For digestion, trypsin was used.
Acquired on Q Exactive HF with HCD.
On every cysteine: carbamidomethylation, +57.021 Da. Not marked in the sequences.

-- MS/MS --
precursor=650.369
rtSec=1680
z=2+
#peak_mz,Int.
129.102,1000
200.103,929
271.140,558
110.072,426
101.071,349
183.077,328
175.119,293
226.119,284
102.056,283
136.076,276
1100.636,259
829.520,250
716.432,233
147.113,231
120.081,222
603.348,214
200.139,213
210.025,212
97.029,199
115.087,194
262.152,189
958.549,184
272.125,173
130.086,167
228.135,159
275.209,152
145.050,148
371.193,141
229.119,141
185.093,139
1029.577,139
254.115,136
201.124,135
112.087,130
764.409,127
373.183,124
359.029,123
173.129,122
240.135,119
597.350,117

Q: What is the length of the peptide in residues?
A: A total of 12 residues.

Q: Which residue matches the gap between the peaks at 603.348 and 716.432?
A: gap=113.084; residue=leucine or isoleucine (L/I); residue mass=113.084

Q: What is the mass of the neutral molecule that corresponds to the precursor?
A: Computed: 1298.723 Da. Method: (m/z − 1.00728) × 2.

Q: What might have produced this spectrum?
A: AQAAEIIEQAKK - confident, 99%

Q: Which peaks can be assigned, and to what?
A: Q immonium 101.071 | E immonium 102.056 | y1-H2O 129.102 | y1-NH3 130.086 | y1 147.113 | b2-NH3 183.077 | b2 200.103 | b3-NH3 254.115 | b3 271.140 | AAE internal 272.125 | y2 275.209 | IEQ internal 371.193 | y5 603.348 | y6 716.432 | y7 829.520 | y8 958.549 | y10 1100.636

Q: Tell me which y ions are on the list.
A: y1, y2, y5, y6, y7, y8 and y10.

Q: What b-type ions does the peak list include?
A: b2 and b3.

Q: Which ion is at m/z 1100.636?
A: The peak at m/z 1100.636 comes from y10, that is, the last 10 residues (AAEIIEQAKK), charge 1+.